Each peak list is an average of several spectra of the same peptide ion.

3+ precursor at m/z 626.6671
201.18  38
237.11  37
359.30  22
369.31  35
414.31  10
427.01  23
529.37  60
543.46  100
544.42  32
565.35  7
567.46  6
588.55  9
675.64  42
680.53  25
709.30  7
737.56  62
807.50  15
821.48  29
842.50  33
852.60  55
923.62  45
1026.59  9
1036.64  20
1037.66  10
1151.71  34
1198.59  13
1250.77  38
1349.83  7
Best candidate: DYIHVVDLADGHIAALR, very high
Monoisotopic mass: 1876.9795 Da
Explained intensity: 83%
Stretches of unproven order: Y2-H4, I13-A14, A15-R17
Fragment annotation:
201.18  38 n/a
237.11  37 n/a
359.30  22 y3
369.31  35 y7++
414.31  10 n/a
427.01  23 y8++
529.37  60 b4
543.46  100 y5
544.42  32 y5 isotope
565.35  7 n/a
567.46  6 y11-H2O++
588.55  9 y16+++
675.64  42 y13++
680.53  25 y6
709.30  7 n/a
737.56  62 y7
807.50  15 n/a
821.48  29 n/a
842.50  33 b7
852.60  55 y8 or b16++
923.62  45 y9
1026.59  9 b9
1036.64  20 y10
1037.66  10 y10 isotope
1151.71  34 y11
1198.59  13 b11
1250.77  38 y12
1349.83  7 y13

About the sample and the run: Organism(s): Zea mays. For these spectra the fragmentation method was HCD. Expect fragment mass errors of up to 0.5 m/z.